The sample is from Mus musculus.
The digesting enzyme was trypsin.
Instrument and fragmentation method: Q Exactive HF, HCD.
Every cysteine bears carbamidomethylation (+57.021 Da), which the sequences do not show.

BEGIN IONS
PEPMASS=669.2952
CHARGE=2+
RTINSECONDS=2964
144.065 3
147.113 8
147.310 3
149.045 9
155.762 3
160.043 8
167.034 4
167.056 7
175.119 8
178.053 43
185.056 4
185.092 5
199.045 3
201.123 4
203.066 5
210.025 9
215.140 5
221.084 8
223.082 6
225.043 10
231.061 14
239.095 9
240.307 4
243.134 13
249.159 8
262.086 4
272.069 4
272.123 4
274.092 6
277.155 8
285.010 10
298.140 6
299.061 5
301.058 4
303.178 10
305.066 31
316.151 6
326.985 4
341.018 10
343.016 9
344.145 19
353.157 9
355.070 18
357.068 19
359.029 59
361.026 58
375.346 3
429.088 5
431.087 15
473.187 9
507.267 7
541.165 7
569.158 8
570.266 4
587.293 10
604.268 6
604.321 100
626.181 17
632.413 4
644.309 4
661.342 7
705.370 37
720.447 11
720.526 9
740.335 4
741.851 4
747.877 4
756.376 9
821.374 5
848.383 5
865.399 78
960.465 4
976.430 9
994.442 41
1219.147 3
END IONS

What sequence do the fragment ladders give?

For the precursor at m/z 669.2952 in charge state 2+, the neutral mass is 1336.576 Da.

Take water plus a proton (19.018) as the start and read the y series from the C-terminus:
y1 175.119: +156.101 = R
y2 303.178: +128.059 = Q
y4 507.267: +204.089 = possibly F + G (order not shown)
y5 604.321: +97.054 = P
y6 705.370: +101.049 = T
y7 865.399: +160.029 = C(+57.02)
y8 994.442: +129.043 = E
How far from the last y ion to MH+? 343.14 = a stretch that the mass alone does not identify

b ions: N-terminus first, starting mass one proton (1.007):
b2 231.061: +230.054 = possibly D + D
b3 344.145: +113.084 = L/I
b4 473.187: +129.042 = E

These singly charged ions give only part of the sequence: <230.054>LECTP<204.089>QR. I and L are not distinguished.

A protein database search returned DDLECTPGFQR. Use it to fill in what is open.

- DD: calculated 230.054, observed 230.054
- GF: calculated 204.090, observed 204.089
The peptide's calculated mass is 1336.572 Da.

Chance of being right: 99%
Annotated peaks:
m/z 175.119: y1
m/z 303.178: y2
m/z 507.267: y4
m/z 604.321: y5
m/z 705.370: y6
m/z 865.399: y7
m/z 994.442: y8
m/z 231.061: b2
m/z 344.145: b3
m/z 473.187: b4
m/z 587.293: y5-NH3
m/z 976.430: y8-H2O
m/z 203.066: a2
m/z 316.151: a3